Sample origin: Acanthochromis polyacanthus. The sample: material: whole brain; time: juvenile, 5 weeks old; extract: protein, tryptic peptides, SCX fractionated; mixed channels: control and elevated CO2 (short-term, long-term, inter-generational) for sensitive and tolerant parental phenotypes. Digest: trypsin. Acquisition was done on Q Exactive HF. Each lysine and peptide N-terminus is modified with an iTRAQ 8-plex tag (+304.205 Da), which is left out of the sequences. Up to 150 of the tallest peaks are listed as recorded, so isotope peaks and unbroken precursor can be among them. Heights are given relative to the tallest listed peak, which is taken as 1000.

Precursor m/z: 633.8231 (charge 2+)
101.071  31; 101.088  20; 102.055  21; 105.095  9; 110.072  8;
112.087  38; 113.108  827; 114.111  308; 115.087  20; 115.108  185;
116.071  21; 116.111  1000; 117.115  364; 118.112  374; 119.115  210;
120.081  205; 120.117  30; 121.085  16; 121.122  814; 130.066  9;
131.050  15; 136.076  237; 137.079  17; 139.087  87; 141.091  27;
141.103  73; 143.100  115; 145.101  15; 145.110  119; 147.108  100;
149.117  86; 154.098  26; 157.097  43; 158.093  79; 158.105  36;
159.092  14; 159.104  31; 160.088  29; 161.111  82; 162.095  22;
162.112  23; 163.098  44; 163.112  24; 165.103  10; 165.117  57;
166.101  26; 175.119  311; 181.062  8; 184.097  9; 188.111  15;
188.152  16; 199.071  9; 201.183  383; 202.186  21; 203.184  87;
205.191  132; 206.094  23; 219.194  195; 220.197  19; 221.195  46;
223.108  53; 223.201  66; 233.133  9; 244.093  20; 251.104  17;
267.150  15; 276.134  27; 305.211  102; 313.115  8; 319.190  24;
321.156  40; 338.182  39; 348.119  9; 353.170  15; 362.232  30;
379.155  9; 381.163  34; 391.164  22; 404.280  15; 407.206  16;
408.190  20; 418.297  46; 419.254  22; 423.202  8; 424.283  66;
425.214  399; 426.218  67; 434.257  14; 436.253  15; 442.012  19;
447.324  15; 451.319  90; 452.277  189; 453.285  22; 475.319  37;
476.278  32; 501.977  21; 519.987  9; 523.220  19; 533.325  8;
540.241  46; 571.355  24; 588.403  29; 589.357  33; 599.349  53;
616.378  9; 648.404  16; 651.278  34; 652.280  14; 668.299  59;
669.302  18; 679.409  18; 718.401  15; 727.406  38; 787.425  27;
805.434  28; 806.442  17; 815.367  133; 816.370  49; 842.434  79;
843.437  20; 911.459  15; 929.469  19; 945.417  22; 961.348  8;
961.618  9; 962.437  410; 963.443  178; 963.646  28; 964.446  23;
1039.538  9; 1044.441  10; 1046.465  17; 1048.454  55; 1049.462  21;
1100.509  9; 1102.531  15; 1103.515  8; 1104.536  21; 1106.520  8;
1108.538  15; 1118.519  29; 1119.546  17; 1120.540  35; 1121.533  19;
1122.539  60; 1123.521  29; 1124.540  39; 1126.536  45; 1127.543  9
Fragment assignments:
y1 175.12
y2 338.18
y3 425.21
y4 540.24
y5 668.30
y6 815.37
y6 2+ 408.19
b1 452.28
b2 599.35
b3 727.41
b4 842.43
b5 929.47
y1-NH3 158.09
y2-NH3 321.16
y3-H2O 407.21
y4-NH3 523.22
y5-NH3 651.28
b5-H2O 911.46
a1 424.28
a2 571.36
int. FQD 391.16
Imm-Q 101.07
Imm-R-NH3 112.09
Imm-Y 136.08
tag ion 305.21
tag reporter 113.11
tag reporter 114.11
tag reporter 115.11
tag reporter 116.11
tag reporter 117.12
tag reporter 118.11
tag reporter 119.12
tag reporter 120.12
tag reporter 121.12
Imm-Y 13C 137.08
y3 13C 426.22
y5-NH3 13C 652.28
y5 13C 669.30
y6 13C 816.37
b4 13C 843.44
Top candidate: FFQDSYR
Confidence in the match: almost certain
Chemical formula: C52[13C]7H83N14[15N]O16
Theoretical neutral mass: 1265.6347 Da
Precursor mass error: -2.4 ppm
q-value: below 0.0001
Protein: Protein Z, vitamin K-dependent plasma glycoprotein a (A0A3Q1GUW6)
Location: 65-71